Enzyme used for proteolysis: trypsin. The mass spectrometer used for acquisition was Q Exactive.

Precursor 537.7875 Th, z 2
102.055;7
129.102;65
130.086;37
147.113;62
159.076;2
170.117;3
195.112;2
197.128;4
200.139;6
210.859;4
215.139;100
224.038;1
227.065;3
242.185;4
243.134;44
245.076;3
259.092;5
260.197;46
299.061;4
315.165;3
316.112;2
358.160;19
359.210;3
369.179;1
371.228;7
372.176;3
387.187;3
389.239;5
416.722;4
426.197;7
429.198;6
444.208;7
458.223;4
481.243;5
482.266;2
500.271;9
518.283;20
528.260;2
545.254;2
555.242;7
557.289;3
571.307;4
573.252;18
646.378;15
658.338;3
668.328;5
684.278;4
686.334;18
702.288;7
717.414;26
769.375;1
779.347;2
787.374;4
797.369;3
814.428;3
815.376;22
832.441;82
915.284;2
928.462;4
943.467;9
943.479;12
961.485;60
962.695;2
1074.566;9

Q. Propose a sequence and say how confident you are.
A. EEKAEDLIK - strong, 85%; EEKADELIK - very weak, 10%
These differ by one swap of neighbours.

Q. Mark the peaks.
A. 129.102 (y1-H2O+), 147.113 (y1+), 260.197 (y2+), 130.086 (y1-NH3+), 815.376 (b7+), 358.160 (EDL internal), 1074.566 (parent+), 102.055 (a1+), 444.208 (KAED internal), 702.288 (b6+), 429.198 (AEDL internal), 259.092 (b2+), 242.185 (y2-H2O+), 458.223 (b4+), 928.462 (b8+), 684.278 (b6-H2O+), 797.369 (b7-H2O+), 387.187 (b3+), 316.112 (AED internal), 369.179 (b3-H2O+)

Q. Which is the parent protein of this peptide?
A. Proline-responsive transcriptional activator PutR (putR, P94393), residues 153 to 161.